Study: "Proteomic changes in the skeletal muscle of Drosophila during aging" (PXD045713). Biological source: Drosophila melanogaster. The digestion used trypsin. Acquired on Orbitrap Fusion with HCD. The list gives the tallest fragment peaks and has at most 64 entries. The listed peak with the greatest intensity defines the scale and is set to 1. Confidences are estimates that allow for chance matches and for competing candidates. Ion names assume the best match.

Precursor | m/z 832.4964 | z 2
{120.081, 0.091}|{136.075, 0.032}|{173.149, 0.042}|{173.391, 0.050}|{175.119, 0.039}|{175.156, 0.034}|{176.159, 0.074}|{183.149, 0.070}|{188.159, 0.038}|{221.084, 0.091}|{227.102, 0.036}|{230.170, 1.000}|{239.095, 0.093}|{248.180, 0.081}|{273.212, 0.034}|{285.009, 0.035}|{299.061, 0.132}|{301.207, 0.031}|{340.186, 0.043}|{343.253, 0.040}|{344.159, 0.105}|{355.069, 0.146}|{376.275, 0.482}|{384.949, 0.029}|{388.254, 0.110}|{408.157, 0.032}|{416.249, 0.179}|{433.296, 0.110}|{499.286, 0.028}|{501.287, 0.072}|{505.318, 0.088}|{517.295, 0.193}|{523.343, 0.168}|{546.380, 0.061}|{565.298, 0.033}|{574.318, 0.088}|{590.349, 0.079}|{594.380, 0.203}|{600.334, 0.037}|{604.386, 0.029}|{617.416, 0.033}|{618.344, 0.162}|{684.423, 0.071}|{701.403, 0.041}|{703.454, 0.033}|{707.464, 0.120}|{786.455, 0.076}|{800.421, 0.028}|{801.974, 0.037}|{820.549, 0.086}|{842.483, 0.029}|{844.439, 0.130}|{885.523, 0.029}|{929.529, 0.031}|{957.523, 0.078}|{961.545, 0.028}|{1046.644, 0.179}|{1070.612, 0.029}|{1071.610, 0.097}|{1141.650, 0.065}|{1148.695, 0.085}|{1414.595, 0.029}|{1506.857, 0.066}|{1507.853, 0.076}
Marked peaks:
mz,ion
376.28,y1
523.34,y2
594.38,y3
707.46,y4
820.55,y5
1046.64,y7
416.25,b1
517.30,b2
618.34,b3
844.44,b5
957.52,b6
1070.61,b7
1141.65,b8
499.29,b2-H2O
600.33,b3-H2O
388.25,a1
590.35,a3
929.53,a6
227.10,internal PE
340.19,internal PEL
120.08,imm F
230.17,whole tag
Top hit: [TMT6plex]-WTTPELLAFK[TMT6plex]
Estimated probability: 99%
Alternatives: nothing close
Mods: a TMT 6/10/11-plex tag on the N-terminus and a TMT 6/10/11-plex tag on K10
Precursor error: +1.9 ppm
Share of listed intensity explained: 59%
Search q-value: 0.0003
Neutral mass: 1662.978 Da
Stretches of unproven order: P4-E5